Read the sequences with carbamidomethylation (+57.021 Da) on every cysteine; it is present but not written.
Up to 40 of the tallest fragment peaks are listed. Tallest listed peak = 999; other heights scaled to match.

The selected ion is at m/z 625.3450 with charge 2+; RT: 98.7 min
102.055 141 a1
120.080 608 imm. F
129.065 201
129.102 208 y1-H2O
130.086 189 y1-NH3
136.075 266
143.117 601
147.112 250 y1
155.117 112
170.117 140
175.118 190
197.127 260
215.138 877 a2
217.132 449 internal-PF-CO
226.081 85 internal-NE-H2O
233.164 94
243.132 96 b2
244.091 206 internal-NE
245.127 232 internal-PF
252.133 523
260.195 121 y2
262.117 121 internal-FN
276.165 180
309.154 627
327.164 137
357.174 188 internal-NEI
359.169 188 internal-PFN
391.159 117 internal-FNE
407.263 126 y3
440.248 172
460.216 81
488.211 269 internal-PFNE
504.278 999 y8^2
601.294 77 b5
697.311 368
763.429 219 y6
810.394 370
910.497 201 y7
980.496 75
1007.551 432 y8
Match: EIPFNEIFLK
Match probability: 99%
Elemental formula: C61H92N12O16 | Explained intensity: 59% | Cleavages seen: 7 of 9 | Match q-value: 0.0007 | Measured neutral mass: 1248.675 Da | Order not shown by the fragments: E1-I2, E6-I7

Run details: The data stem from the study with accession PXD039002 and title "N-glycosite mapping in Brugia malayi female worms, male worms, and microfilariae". Sample: Brugia malayi. Sample details: material: microfilariae; time: microfilariae; treatment: PNGase F deglycosylation in 18O water; extract: total tryptic peptides (no enrichment). The proteins had been digested by trypsin. MS/MS on Q Exactive, fragmentation by HCD.